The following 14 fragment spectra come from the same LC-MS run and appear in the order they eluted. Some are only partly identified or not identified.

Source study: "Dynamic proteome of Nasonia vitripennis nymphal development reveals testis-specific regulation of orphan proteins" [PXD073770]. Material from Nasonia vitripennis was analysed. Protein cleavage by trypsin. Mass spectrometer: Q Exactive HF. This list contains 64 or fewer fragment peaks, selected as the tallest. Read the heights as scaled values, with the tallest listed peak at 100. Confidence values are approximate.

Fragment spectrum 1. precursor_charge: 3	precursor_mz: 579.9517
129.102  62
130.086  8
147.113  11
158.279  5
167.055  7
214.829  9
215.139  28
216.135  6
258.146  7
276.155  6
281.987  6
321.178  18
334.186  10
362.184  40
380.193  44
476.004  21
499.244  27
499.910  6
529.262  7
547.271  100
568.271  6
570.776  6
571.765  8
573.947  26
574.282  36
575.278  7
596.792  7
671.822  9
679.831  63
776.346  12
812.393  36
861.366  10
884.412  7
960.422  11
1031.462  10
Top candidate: ELHPDKNKNDPESSK - 0.90
Modified residues: none; Chemical formula: C72H116N22O28; Theoretical neutral mass: 1736.8329 Da; Intensity explained: 72%; Taxon: Nasonia vitripennis
Explained peaks: [(129.10, "y(1)-H2O"), (130.09, "y(1)-NH3"), (147.11, "y(1)"), (215.14, "a(2)"), (216.14, "y(2)-H2O"), (321.18, "y(3)"), (362.18, "b(3)-H2O"), (380.19, "b(3)"), (499.24, "y(13)(3+)"), (529.26, "y(5)-H2O"), (547.27, "y(5)"), (573.95, "precursor-H2O(3+)"), (574.28, "precursor-NH3(3+)"), (679.83, "y(12)(2+)"), (776.35, "y(7)")]

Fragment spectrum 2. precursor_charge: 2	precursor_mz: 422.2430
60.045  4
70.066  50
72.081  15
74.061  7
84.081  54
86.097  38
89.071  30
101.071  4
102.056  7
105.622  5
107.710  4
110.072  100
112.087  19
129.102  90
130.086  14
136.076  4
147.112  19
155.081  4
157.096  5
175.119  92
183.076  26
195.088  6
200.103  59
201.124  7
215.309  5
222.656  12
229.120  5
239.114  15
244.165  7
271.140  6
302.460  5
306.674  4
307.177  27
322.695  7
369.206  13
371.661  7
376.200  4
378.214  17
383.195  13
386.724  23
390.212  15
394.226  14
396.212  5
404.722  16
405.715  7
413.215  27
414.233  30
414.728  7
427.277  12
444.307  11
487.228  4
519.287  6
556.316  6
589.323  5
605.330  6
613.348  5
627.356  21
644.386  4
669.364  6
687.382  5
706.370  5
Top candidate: AQAEIRR - 0.65; none of these - 0.35
Explained peaks: [(86.10, "immonium L/I"), (101.07, "immonium Q"), (102.06, "immonium E"), (112.09, "immonium R-NH3"), (175.12, "y(1)"), (183.08, "b(2)-NH3"), (200.10, "b(2)"), (271.14, "b(3)"), (322.70, "y(5)(2+)"), (378.21, "y(6)-NH3(2+)"), (386.72, "y(6)(2+)"), (427.28, "y(3)-NH3"), (444.31, "y(3)"), (556.32, "y(4)-NH3"), (627.36, "y(5)-NH3"), (644.39, "y(5)"), (669.36, "b(6)")]

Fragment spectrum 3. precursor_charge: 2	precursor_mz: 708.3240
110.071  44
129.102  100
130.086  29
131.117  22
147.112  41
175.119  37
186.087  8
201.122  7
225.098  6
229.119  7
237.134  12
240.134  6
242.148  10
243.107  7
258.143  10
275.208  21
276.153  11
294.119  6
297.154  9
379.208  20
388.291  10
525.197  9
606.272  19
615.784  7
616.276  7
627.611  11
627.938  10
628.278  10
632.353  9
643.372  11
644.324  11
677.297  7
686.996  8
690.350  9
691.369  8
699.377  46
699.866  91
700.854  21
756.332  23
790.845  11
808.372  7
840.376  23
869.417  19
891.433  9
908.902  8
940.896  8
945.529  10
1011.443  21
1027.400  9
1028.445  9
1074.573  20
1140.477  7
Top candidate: GQSDHTESANLEK - 0.75; none of these - 0.25
Explained peaks: [(110.07, "immonium H"), (129.10, "y(1)-H2O"), (130.09, "y(1)-NH3"), (147.11, "y(1)"), (186.09, "b(2)"), (258.14, "y(2)-H2O"), (276.15, "y(2)"), (525.20, "b(5)"), (615.78, "y(11)(2+)"), (644.32, "y(6)-NH3"), (891.43, "y(8)"), (1027.40, "b(10)"), (1140.48, "b(11)")]
Probably co-isolated: QNVENAKEDIKK [z=2] - b(2) 243.11, y(2) 275.21, y(3) 388.29, y(5) 632.35, y(8) 945.53, y(9) 1074.57

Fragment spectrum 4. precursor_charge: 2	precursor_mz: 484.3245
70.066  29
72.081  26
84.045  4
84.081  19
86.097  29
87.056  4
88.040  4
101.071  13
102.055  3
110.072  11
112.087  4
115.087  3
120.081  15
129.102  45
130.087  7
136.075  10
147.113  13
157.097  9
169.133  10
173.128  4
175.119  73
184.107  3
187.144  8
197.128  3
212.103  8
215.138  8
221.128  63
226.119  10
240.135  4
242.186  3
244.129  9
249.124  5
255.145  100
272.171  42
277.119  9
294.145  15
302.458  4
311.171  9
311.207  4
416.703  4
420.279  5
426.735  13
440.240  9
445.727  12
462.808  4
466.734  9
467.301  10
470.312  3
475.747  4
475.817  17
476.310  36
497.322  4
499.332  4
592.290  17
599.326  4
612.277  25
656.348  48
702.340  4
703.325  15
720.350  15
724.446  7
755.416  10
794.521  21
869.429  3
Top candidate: none found

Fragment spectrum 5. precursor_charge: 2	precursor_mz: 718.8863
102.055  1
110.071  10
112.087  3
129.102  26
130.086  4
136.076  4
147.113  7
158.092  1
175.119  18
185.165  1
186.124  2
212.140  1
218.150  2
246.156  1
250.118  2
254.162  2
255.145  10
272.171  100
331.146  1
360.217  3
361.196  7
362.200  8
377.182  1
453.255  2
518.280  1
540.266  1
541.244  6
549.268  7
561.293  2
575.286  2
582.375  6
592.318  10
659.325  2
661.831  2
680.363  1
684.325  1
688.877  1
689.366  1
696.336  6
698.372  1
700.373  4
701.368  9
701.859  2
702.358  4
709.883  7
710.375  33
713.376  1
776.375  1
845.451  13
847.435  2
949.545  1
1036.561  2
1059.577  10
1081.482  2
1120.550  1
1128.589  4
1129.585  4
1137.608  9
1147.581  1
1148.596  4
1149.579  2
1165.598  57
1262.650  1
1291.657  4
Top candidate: unknown

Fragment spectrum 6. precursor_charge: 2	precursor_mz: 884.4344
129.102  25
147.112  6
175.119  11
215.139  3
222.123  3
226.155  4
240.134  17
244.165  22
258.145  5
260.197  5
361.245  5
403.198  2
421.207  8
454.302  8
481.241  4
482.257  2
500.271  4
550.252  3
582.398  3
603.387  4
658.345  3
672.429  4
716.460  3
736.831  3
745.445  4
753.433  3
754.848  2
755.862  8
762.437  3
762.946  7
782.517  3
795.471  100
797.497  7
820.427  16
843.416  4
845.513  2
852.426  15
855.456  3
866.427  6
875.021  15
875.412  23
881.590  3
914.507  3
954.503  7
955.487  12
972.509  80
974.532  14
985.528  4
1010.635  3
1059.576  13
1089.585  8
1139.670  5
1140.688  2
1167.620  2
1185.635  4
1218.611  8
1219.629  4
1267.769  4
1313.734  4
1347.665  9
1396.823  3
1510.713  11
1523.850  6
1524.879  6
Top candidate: no peptide assigned
Part of the spectrum fits: EIKEKEEVSLKPIPK [z=2] - y(1) 147.11, y(2) 244.17, y(4) 454.30, b(4) 500.27, y(5) 582.40, y(7) 782.52, y(10) 1139.67, b(10) 1185.64, y(11) 1267.77, b(11) 1313.73

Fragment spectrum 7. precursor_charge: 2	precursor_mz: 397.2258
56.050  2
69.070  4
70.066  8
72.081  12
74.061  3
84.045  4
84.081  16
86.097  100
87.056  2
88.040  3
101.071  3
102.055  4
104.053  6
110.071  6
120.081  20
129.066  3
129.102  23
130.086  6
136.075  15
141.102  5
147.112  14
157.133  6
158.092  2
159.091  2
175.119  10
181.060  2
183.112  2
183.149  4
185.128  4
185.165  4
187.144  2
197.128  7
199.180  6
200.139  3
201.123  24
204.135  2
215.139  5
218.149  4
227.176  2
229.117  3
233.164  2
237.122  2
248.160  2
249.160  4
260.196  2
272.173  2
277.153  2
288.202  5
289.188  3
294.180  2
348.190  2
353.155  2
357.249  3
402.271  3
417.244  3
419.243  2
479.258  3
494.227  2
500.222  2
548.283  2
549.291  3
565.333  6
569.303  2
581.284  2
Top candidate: DLYLAAK - 0.85; none of these - 0.15
Modified residues: none; Chemical formula: C37H60N8O11; Theoretical neutral mass: 792.4382 Da; Intensity explained: 58%
Explained peaks: [(84.08, "immonium K-NH3"), (86.10, "immonium L/I"), (88.04, "a(1)"), (129.10, "y(1)-H2O"), (130.09, "y(1)-NH3"), (136.08, "immonium Y"), (147.11, "y(1)"), (157.13, "internal-LA-CO"), (185.13, "internal-LA"), (200.14, "y(2)-H2O"), (201.12, "a(2)"), (218.15, "y(2)"), (229.12, "b(2)"), (249.16, "internal-LY-CO"), (277.15, "internal-LY"), (289.19, "y(3)"), (348.19, "internal-YLA"), (402.27, "y(4)"), (565.33, "y(5)")]

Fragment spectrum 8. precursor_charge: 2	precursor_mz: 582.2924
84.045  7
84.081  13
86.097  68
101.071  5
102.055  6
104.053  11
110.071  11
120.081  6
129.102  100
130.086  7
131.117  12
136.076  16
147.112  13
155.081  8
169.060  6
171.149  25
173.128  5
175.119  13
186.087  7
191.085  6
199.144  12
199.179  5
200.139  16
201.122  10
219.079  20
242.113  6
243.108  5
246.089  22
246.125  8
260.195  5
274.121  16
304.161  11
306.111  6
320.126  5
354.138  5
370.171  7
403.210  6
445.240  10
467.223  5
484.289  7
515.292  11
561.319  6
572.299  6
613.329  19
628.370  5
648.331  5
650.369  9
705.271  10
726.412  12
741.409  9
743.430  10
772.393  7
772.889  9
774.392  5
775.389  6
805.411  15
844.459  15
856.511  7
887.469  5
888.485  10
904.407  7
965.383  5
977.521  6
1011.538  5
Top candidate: M[+15.9949]ATPVEVLC[+57.0215]K - 0.50; MNLPM[+15.9949]SEVVK - 0.15; none of these - 0.35
Explained peaks under the best match: [(84.05, "immonium E-H2O"), (84.08, "immonium K-NH3"), (86.10, "immonium L/I"), (102.06, "immonium E"), (104.05, "immonium M"), (129.10, "y(1)-H2O"), (130.09, "y(1)-NH3"), (147.11, "y(1)"), (155.08, "b(2)-CH4SO"), (191.09, "a(2)"), (219.08, "b(2)"), (320.13, "b(3)"), (648.33, "y(5)"), (844.46, "y(7)")]

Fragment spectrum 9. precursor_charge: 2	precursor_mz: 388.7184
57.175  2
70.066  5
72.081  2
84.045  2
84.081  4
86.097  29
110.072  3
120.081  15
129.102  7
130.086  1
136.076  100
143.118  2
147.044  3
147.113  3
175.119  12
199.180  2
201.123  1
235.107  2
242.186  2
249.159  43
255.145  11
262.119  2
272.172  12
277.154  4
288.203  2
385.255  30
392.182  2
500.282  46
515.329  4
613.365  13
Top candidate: KSTTSPR - 0.40; none of these - 0.60
Explained peaks: [(70.07, "immonium P"), (84.08, "immonium K-NH3"), (175.12, "y(1)"), (255.15, "y(2)-NH3"), (272.17, "y(2)")]

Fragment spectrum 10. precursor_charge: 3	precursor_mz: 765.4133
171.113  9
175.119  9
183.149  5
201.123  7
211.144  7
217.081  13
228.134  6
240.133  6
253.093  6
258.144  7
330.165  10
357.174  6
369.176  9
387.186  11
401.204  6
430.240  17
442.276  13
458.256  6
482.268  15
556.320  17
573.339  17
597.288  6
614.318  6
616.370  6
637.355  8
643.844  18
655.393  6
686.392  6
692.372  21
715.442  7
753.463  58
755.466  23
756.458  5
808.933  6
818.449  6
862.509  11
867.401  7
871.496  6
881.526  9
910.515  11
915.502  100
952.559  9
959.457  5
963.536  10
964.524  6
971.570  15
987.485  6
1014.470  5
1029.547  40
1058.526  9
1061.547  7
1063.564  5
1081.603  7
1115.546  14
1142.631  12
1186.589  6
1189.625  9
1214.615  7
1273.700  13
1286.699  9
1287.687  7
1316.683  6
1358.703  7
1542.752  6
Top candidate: none found
Part of the spectrum fits: AVSELNPYVNPIGR [z=2] - b(2) 171.11, y(1) 175.12, b(3) 258.14, b(4) 387.19, y(4) 442.28, y(5) 556.32, b(6) 614.32, y(6) 655.39, y(7) 818.45, y(8) 915.50, y(9) 1029.55, y(10) 1142.63, y(12) 1358.70

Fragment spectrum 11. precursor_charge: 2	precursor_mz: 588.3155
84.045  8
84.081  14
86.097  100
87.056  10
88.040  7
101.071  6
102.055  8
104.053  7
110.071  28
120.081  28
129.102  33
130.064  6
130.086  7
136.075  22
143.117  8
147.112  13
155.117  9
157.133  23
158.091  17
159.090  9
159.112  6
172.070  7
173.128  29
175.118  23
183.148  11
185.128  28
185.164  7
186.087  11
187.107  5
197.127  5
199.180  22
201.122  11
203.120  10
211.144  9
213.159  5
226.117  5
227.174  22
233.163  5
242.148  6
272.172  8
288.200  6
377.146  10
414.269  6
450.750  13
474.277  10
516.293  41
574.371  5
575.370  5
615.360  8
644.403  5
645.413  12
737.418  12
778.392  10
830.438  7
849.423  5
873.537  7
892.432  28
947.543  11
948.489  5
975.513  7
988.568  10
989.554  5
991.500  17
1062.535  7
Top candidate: unidentified

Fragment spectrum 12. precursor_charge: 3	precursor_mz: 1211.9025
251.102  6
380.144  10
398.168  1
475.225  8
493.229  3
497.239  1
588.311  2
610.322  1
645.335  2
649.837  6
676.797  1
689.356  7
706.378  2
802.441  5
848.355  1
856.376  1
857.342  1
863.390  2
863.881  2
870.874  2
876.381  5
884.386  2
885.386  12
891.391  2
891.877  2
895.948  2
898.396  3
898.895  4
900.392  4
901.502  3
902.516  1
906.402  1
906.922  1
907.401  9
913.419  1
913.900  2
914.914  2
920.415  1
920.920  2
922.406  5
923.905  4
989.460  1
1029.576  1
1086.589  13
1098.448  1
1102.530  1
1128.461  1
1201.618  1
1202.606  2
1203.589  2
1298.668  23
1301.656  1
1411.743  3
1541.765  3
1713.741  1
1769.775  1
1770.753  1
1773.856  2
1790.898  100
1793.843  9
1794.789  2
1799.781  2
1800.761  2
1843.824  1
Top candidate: no peptide assigned

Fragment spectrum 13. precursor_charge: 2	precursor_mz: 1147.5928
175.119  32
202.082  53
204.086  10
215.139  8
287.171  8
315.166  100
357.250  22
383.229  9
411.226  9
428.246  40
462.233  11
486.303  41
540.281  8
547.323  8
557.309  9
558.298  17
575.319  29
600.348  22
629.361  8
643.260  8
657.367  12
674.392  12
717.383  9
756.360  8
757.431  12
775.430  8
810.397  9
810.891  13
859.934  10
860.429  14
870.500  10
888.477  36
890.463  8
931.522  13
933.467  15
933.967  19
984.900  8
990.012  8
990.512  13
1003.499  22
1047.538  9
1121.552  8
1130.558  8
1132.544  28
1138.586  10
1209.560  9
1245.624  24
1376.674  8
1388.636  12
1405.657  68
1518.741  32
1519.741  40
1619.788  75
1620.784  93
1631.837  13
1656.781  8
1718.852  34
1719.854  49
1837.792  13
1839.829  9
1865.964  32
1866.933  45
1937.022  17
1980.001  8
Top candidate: not identified

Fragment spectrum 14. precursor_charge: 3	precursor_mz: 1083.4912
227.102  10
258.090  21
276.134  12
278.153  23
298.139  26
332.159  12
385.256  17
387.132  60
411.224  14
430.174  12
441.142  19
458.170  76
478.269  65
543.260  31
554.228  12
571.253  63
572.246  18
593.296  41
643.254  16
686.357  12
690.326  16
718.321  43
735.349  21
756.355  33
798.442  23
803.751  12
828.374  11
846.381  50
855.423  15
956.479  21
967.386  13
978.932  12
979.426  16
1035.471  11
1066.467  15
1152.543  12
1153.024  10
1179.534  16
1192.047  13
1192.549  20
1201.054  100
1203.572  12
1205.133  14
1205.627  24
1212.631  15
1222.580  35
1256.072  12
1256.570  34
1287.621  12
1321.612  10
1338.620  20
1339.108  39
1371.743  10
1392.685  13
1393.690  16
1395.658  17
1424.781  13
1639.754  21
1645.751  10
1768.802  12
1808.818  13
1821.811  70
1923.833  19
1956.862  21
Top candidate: no peptide assigned
Part of the spectrum fits: C[+57.0215]PEALFQPSFLGMESC[+57.0215]GIHETVYNSIMK [z=3] - b(2) 258.09, y(2) 278.15, b(3) 387.13, b(4) 458.17, y(4) 478.27, b(5) 571.25, b(6) 718.32, b(7) 846.38